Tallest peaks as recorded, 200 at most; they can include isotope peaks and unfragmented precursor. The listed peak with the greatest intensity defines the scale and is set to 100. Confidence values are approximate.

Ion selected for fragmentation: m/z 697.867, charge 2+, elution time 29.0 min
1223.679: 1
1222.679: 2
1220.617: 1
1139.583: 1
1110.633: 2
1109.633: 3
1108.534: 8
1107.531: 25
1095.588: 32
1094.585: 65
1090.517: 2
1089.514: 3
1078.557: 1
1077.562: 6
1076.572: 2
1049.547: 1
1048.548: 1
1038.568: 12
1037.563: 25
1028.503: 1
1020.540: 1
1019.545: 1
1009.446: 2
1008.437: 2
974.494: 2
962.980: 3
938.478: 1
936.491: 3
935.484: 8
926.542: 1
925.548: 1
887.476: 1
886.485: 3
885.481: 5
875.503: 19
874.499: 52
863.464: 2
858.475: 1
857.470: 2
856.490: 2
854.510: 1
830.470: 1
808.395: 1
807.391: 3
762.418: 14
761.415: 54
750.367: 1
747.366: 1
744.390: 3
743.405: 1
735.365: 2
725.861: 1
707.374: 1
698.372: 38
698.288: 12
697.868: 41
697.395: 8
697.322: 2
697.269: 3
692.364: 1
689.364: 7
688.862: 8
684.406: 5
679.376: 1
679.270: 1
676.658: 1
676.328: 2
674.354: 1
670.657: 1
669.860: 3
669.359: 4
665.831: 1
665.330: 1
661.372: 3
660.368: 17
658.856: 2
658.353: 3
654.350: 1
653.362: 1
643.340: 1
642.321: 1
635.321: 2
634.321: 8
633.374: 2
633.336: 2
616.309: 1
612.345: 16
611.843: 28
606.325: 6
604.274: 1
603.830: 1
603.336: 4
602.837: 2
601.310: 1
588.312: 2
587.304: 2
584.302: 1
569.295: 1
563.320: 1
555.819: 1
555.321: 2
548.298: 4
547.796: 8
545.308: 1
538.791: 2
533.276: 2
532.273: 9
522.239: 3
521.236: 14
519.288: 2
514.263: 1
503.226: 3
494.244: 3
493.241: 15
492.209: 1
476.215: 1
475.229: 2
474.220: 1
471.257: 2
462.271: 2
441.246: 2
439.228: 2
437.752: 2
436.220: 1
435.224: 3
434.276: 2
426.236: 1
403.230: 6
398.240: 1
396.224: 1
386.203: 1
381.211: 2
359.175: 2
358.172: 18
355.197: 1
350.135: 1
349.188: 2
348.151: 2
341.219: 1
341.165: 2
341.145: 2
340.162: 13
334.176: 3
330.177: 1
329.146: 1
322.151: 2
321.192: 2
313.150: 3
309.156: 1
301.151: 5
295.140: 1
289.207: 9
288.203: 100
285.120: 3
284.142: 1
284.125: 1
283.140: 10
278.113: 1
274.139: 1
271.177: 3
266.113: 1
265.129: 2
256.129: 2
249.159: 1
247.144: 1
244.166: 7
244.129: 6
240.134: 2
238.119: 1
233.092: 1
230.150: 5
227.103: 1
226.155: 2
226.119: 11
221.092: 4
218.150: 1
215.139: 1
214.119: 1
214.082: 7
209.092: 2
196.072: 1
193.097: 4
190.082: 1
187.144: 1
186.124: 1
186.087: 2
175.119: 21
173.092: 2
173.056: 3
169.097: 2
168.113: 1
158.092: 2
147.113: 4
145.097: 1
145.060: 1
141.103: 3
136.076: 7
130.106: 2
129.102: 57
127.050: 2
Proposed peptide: GDKGYLTKEDLR
Assignment confidence: 99%
Also possible: n/a
Mods: none
Formula: C60H99N17O21
Share of listed intensity explained: 75%
Protein match: Protein S100-A10 (S100A10, P60903)
Precursor neutral mass: 1393.719 Da
Residues the ladder does not order: none
Peak annotations: 288.203 = y2 | 1094.585 = y9 | 761.415 = y6 | 874.499 = y7 | 697.868 = precursor^2 | 698.372 = precursor^2 M+1 | 1095.588 = y9 M+1 | 611.843 = y10^2 | 1037.563 = y8 | 1107.531 = b10 | 175.119 = y1 | 875.503 = y7 M+1 | 358.172 = b4 | 660.368 = y5 | 612.345 = y10^2 M+1 | 493.241 = a5 | 521.236 = b5 | 762.418 = y6 M+1 | 340.162 = b4-H2O | 1038.568 = y8 M+1 | 283.140 = b3-H2O | 289.207 = y2 M+1 | 532.273 = y4 | 1108.534 = b10 M+1 | 634.321 = b6 | 688.862 = precursor-H2O^2 | 547.796 = y9^2 | 689.364 = precursor-H2O^2 M+1 | 136.076 = Imm-Y | 606.325 = a6 | 403.230 = y3 | 244.129 = DK internal | 1077.562 = y9-NH3 | 301.151 = b3 | 230.150 = TK internal | 221.092 = GY internal | 548.298 = y9^2 M+1 | 193.097 = GY-CO internal | 669.359 = y11^2 | 603.336 = y10-NH3^2 | 661.372 = y5 M+1 | 173.056 = b2 | 271.177 = y2-NH3 | 522.239 = b5 M+1 | 1089.514 = b10-H2O | 334.176 = GYL internal | 494.244 = a5 M+1 | 744.390 = y6-NH3 | 435.224 = GYLT internal | 503.226 = b5-H2O | 669.860 = y11^2 M+1 | 462.271 = KGYL internal | 857.470 = y7-NH3 | 349.188 = KGY internal | 1076.572 = y9-H2O | 359.175 = b4 M+1 | 863.464 = b8 | 341.165 = b4-H2O M+1 | 519.288 = y8^2 | 735.365 = b7 | 635.321 = b6 M+1 | 1090.517 = b10-H2O M+1 | 533.276 = y4 M+1 | 381.211 = y6^2 | 538.791 = y9-H2O^2 | 158.092 = y1-NH3 | 602.837 = y10-H2O^2 | 856.490 = y7-H2O | 974.494 = b9-H2O | 1222.679 = y10 | 437.752 = y7^2 | 341.145 = b4-NH3 | 386.203 = y3-NH3 | 514.263 = y4-H2O | 743.405 = y6-H2O | 474.220 = TKED internal | 1223.679 = y10 M+1 | 187.144 = LT-CO internal | 186.124 = KG internal | 1220.617 = b11 | 284.125 = b3-NH3 | 707.374 = a7 | 643.340 = y5-NH3 | 145.060 = a2 | 215.139 = LT internal | 284.142 = b3-H2O M+1 | 1020.540 = y8-NH3 | 616.309 = b6-H2O | 330.177 = a4 | 1019.545 = y8-H2O | 1078.557 = y9-NH3 M+1 | 858.475 = y7-NH3 M+1

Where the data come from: The material is from Homo sapiens. Experimental condition: clinical group: histologically normal; time: fetal; material: gut; extract: basic reversed-phase peptide fractionation; method: basic reversed-phase fractionation, LTQ Orbitrap Elite; fraction: 22. Dissociation method: HCD.